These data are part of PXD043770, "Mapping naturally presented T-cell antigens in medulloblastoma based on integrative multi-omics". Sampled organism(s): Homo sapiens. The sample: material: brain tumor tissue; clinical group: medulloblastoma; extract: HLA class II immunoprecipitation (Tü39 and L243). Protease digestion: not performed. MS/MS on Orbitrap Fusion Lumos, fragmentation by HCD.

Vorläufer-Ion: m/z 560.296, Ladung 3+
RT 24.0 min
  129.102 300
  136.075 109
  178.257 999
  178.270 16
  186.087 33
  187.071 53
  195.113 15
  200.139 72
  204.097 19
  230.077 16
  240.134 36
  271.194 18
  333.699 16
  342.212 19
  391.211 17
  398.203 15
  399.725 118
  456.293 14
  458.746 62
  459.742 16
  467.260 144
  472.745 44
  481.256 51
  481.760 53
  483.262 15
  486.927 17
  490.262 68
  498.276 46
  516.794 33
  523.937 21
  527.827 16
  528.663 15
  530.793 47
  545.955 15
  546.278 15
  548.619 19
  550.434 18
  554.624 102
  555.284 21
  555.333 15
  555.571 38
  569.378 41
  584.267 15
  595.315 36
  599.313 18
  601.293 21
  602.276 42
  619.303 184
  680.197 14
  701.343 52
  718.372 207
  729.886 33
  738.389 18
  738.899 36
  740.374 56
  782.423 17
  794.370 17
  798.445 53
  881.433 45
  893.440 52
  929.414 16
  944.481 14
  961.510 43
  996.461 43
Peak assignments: 204.097 y2 +QG, 490.262 y5 +KGT, 619.303 y6 +E, 718.372 y7 +V, 881.433 y8 +Y, 996.461 y9 +D, 740.374 y13^2, 200.139 b2 +AK, 456.293 b4 +KQ, 569.378 b5 +I, 342.212 b6^2 +N, 798.445 b7 +D, 399.725 b7^2, 961.510 b8 +Y, 481.256 b8^2, 530.793 b9^2 +V, 595.315 b10^2 +E, 738.389 b13^2 +KGT, 186.087 y2-H2O, 187.071 y2-NH3, 601.293 y6-H2O, 602.276 y6-NH3, 701.343 y7-NH3, 333.699 b6-NH3^2, 391.211 b7-NH3^2, 944.481 b8-NH3, 472.745 b8-NH3^2, 729.886 b13-NH3^2, 554.624 parent-NH3^3, 230.077 int. ND, 136.075 immonium Y, 481.760 b8^2 iso1
Plausible peptides: {"AKKQINDYVEKGTQG": "near certain"}
Molecular formula: C72H119N21O25 | Monoisotopic mass: 1677.8686 Da | Backbone bonds with an ion: 9 of 14 | Species: Homo sapiens | Neutral mass: 1677.866 Da